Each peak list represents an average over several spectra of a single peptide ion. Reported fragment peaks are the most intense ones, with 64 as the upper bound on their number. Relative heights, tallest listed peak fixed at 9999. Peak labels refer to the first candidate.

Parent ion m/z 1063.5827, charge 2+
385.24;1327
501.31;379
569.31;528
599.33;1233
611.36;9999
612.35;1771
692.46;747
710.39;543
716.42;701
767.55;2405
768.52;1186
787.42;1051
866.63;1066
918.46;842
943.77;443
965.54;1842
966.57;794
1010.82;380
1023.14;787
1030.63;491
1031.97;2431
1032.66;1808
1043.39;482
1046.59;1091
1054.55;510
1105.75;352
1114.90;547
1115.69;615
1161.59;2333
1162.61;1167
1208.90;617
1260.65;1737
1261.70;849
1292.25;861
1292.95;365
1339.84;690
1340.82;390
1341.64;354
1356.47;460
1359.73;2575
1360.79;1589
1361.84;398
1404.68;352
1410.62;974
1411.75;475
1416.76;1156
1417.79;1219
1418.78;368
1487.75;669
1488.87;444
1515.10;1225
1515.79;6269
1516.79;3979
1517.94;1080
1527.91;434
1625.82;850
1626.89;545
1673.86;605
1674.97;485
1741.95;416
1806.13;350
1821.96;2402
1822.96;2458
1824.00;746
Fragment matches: 385.24: y3, 501.31: b2, 611.36: y5, 612.35: y5 iso1, 692.46: y6-H2O, 710.39: y6, 716.42: b4, 767.55: y7, 768.52: y7 iso1, 787.42: b5, 866.63: y8, 918.46: b6, 965.54: y9, 966.57: y9 iso1, 1046.59: b7, 1054.55: p-H2O++, 1161.59: b8, 1162.61: b8 iso1, 1260.65: b9, 1261.70: b9 iso1, 1339.84: y12, 1340.82: y12 iso1, 1359.73: b10, 1360.79: b10 iso1, 1410.62: y13, 1411.75: y13 iso1, 1416.76: b11, 1417.79: b11 iso1, 1487.75: a12, 1515.79: b12, 1516.79: b12 iso1, 1625.82: y15, 1626.89: y15 iso1, 1741.95: b14
Possible identities: {"[iTRAQ8plex]-PVSQAMQDVVGVPEIPR": "secure, 99%"}
Elemental formula: C86[13C]7H156N25[15N]O28S; Bonds covered: 11 of 16; Residues the ladder does not order: P1-V2, S3-Q4, P13-E14, I15-R17

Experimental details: This sample is of Arabidopsis thaliana origin. Fragmentation was done with CID. The fragment scans are low resolution (about ±0.5 m/z).